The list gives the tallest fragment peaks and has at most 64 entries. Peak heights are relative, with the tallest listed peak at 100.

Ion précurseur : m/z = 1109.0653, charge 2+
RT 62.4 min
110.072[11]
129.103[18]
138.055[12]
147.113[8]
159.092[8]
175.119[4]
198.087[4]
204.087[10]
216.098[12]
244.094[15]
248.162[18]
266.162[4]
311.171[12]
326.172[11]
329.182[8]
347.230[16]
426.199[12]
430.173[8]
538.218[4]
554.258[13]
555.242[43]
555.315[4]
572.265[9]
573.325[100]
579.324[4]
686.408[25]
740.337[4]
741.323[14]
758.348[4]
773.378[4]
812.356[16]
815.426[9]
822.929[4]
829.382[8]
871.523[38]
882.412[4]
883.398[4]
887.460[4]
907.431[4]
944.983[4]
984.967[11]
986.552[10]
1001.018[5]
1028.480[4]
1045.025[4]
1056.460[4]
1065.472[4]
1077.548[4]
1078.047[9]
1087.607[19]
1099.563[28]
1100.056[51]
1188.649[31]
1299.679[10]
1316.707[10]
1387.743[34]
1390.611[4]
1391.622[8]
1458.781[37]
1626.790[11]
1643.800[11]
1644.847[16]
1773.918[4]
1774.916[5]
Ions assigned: y_1 +K 147.113, y_2 +T 248.162, y_3 +V 347.230, y_5 +PE 573.325, y_6 +L 686.408, y_8 +GK 871.523, y_9 +D 986.552, y_10 +T 1087.607, y_11 +T 1188.649, y_12 +Q 1316.707, y_13 +A 1387.743, y_14 +A 1458.781, y_15 +W 1644.847, y_15^2+ 822.929, y_16 +E 1773.918, y_16^2+ 887.460, y_18^2+ +IN 1001.018, b_2 +QS 216.098, b_3 +I 329.182, b_5 +NE 572.265, b_6 +W 758.348, b_7 +A 829.382, b_9 +AQ 1028.480, b_15 1643.800, y_1-H2O 129.103, y_5-H2O 555.315, y_12-NH3 1299.679, b_2-H2O 198.087, b_3-H2O 311.171, b_4-NH3 426.199, b_5-H2O 554.258, b_5-NH3 555.242, b_6-H2O 740.337, b_6-NH3 741.323, b_7-NH3 812.356, b_8-H2O 882.412, b_8-NH3 883.398, b_15-NH3 1626.790, precursor-H2O^2+ 1099.563, precursor-NH3^2+ 1100.056, internal-NE 244.094, internal-PEV 326.172, internal-NEW 430.173, imm. W 159.092, y_16 M+1 1774.916
Possible peptides:
  QSINEWAAQTTDGKLPEVTK selected as M+1 - 0.90
Mods: none
Calculated mass: 2215.1121 Da
Source protein: Serpin H1 (SERPINH1, P50454)
Position in protein: 171-190
Protein's organism: Homo sapiens

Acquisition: The specimen is from Homo sapiens. Sample conditions: material: kidney tissue; method: LC-MS/MS, Q Exactive HF. The method of fragmentation was HCD.